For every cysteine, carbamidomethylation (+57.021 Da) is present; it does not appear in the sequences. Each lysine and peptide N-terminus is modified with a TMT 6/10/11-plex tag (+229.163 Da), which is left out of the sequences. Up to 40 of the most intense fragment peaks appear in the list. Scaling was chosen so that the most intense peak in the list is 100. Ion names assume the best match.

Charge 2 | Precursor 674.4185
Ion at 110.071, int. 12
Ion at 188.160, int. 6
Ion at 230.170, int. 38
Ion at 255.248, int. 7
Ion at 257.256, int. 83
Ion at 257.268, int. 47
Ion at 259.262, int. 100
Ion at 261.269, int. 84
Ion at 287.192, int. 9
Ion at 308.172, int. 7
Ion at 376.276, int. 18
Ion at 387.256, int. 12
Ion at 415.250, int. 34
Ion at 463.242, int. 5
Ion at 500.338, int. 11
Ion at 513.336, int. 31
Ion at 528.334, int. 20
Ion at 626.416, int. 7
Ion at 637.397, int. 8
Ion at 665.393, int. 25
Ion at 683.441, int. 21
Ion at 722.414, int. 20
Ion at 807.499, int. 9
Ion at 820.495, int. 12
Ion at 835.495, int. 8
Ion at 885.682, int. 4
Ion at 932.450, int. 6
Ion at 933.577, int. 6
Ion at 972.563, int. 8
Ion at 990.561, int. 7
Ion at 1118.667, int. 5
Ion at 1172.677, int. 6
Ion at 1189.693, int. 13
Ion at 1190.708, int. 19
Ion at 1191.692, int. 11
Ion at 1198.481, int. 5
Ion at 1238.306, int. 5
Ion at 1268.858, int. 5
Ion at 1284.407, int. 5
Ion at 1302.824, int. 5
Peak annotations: 110.071 (imm(H)); 230.170 (whole tag); 287.192 (b1); 308.172 (int. LHG); 376.276 (y1); 387.256 (a2); 415.250 (b2); 500.338 (a3); 513.336 (y2); 528.334 (b3); 626.416 (y3); 637.397 (a4); 665.393 (b4); 683.441 (y4); 722.414 (b5); 807.499 (a6); 820.495 (y5); 835.495 (b6); 933.577 (y6); 972.563 (b7)
Proposed sequence: GQLHGIHK [99%]
Modifications: only the fixed ones; Precursor error: +2.7 ppm; Bonds covered: 7 of 7; Organism: Mytilus galloprovincialis; Residues whose order the peaks leave open: none

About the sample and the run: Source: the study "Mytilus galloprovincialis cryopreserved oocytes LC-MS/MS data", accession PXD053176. The origin of the sample is Mytilus galloprovincialis. Recorded for this sample: material: oocytes; multiplexed conditions: seawater control, DMSO 1.5 M, ethylene glycol 1.5 M, each cryoprotectant with flash freezing or monitored slow freezing; fraction: 6. Peptides were produced with trypsin as the protease. The data come from LTQ Orbitrap Elite.